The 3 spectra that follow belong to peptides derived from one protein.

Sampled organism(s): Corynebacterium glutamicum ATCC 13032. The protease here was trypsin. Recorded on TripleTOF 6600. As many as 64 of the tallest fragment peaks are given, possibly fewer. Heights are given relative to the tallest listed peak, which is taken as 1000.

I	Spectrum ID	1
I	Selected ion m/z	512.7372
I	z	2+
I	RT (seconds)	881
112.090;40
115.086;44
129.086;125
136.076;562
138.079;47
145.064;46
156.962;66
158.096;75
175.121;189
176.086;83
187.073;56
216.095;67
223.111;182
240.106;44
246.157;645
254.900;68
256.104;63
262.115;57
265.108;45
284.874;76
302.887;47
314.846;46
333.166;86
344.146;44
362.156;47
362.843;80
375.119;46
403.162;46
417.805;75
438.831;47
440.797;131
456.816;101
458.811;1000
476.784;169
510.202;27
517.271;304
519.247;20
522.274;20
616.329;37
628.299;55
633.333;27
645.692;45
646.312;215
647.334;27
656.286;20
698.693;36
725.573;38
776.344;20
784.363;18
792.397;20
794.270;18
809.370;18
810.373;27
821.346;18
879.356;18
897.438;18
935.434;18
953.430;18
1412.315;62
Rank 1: AGSYEGVDAR
Posterior probability: 99%
Close rivals: none found
What each peak is:
- 136.076: imm Y
- 175.121: y1
- 216.095: b3
- 246.157: y2
- 517.271: y5
- 628.299: y6-H2O
- 646.312: y6
- 809.370: y7
- 935.434: y9-H2O
- 953.430: y9

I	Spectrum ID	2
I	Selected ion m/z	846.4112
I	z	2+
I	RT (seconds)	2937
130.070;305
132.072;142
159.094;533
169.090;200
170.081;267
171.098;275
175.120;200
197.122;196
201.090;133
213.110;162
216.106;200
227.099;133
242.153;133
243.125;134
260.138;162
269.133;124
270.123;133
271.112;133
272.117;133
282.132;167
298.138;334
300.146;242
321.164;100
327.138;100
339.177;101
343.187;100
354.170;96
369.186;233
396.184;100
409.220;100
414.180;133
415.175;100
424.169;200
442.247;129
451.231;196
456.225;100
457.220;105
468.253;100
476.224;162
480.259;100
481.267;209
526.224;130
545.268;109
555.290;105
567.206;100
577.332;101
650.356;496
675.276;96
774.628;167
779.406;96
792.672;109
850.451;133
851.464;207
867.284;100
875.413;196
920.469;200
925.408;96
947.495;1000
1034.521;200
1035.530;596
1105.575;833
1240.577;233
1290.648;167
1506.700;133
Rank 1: WTNGQASPAEAVAAYR
Posterior probability: 99%
Close rivals: none found
What each peak is:
- 159.094: imm W
- 175.120: y1
- 260.138: a2
- 270.123: b2-H2O
- 409.220: y3
- 480.259: y4
- 650.356: y6
- 779.406: y7
- 850.451: y8
- 947.495: y9
- 1034.521: y10
- 1105.575: y11
- 1290.648: y13

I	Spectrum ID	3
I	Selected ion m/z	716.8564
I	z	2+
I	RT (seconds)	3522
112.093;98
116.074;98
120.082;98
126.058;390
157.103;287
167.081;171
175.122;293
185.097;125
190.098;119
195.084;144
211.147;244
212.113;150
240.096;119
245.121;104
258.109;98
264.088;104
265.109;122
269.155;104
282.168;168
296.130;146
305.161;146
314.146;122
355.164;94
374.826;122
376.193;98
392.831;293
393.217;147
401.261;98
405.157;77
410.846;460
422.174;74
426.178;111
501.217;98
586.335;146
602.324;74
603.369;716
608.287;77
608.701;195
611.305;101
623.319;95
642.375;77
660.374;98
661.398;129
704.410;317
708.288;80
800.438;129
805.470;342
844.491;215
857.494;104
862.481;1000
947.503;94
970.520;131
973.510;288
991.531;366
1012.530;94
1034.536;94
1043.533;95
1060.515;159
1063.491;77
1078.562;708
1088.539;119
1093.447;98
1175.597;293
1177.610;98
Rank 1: (ac)-TNPSEGTTPLAFR
Posterior probability: 99%
Close rivals: none found
What each peak is:
- 120.082: imm F
- 175.122: y1
- 211.147: int(PL)
- 240.096: b2-H2O
- 258.109: b2
- 305.161: y2-NH3
- 355.164: b3
- 376.193: y3-NH3
- 393.217: y3
- 586.335: y5-NH3
- 603.369: y5
- 704.410: y6
- 805.470: y7
- 862.481: y8
- 973.510: y9-H2O
- 991.531: y9
- 1078.562: y10
- 1175.597: y11

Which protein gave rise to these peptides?
Leucine--tRNA ligase (leuS, Q8NLC4).

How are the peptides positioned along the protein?
TNPSEGTTPLAFR (2-14), AGSYEGVDAR (345-354), WTNGQASPAEAVAAYR (355-370).

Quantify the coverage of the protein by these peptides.
4%, that is 39 of 952 residues.